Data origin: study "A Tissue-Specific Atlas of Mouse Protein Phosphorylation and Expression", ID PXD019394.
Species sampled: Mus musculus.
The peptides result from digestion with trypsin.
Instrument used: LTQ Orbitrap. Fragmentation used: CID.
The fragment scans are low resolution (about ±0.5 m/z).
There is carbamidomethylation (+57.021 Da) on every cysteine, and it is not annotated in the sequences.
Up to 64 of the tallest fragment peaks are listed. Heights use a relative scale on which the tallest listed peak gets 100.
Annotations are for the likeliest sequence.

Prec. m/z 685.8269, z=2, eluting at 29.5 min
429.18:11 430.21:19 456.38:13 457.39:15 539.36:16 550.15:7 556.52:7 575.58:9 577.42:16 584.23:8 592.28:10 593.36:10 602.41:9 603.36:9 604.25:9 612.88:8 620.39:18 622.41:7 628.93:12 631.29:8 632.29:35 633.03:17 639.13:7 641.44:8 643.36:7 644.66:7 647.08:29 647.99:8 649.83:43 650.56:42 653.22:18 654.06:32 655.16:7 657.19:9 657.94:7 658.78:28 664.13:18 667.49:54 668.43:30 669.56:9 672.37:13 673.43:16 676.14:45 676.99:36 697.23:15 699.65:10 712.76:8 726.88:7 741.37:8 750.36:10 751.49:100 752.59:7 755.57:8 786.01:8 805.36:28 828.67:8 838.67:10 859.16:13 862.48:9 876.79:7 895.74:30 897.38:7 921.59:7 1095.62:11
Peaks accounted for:
  539.36 y5
  654.06 y6 +D
  751.49 y7 +P
  921.59 y9 +GI
  1095.62 y11 +SS
  620.39 b6
  602.41 b6-H2O
  603.36 b6-NH3 or y12-H2O(2+)
  655.16 y6 13C
  752.59 y7 13C
Proposed peptides:
- M(+15.99)QSSGIPDGGHIR (fairly high)
Elemental formula: C55H91N19O20S
Intensity explained: 20%
Species: Mus musculus